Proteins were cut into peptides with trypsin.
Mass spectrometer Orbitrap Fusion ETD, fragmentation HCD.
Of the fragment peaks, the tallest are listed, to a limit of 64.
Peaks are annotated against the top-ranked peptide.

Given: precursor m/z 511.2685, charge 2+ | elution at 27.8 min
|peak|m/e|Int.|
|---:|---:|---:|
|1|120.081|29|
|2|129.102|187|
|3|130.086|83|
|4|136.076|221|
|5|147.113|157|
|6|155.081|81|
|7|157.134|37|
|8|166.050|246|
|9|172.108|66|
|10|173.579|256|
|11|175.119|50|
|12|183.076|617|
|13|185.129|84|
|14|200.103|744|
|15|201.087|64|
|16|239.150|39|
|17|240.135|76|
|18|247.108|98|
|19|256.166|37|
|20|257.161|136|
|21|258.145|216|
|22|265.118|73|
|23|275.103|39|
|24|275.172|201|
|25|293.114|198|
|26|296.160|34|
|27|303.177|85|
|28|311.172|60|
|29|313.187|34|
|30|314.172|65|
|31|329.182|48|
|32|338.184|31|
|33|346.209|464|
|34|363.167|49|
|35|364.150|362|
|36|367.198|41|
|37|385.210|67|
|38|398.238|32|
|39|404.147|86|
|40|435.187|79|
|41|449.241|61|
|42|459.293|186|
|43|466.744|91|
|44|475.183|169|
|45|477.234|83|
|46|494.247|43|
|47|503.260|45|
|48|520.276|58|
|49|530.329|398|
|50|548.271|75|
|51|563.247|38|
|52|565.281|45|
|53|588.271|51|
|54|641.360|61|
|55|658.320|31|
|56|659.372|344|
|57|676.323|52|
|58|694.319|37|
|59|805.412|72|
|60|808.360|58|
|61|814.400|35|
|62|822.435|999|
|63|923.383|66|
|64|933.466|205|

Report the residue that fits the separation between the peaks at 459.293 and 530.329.
The residue mass of alanine (A) is 71.037, which matches the gap of 71.036.

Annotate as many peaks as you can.
y(7) at 822.435 | b(2) at 200.103 | b(2)-NH3 at 183.076 | y(3) at 346.209 | y(5) at 530.329 | int YEA at 364.150 | y(6) at 659.372 | immonium Y at 136.076 | y(2)-NH3 at 258.145 | y(8)-NH3 at 933.466 | y(2) at 275.172 | int YE at 293.114 | y(1)-H2O at 129.102 | y(4) at 459.293 | b(4)-NH3 at 475.183 | y(1) at 147.113 | y(2)-H2O at 257.161 | y(8)-H2O^2+ at 466.744 | int AL at 185.129 | y(1)-NH3 at 130.086 | int YEAL at 477.234 | int YE-CO at 265.118 | y(7)-NH3 at 805.412 | int EALA at 385.210 | a(2) at 172.108 | int EAL at 314.172 | int EA at 201.087 | y(6)-H2O at 641.360 | b(6) at 676.323 | b(3) at 363.167 | y(3)-NH3 at 329.182 | int YE-H2O at 275.103 | b(5) at 563.247 | int AL-CO at 157.134 | int ALA at 256.166 | int LAQ at 313.187 | int EAL-H2O at 296.160 | b(6)-H2O at 658.320

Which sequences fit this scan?
AQYEALAQK
How sure: secure

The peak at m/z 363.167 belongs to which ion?
Peak m/z 363.167 -> b(3): the first 3 residues (AQY), charge 1+.

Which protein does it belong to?
Keratin, type I cytoskeletal 18 (Krt18, P05784), residues 247 to 255.

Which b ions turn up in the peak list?
b2, b3, b5 and b6.

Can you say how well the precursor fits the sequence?
The m/z should be 511.2693 in theory, so the error is -1.5 ppm.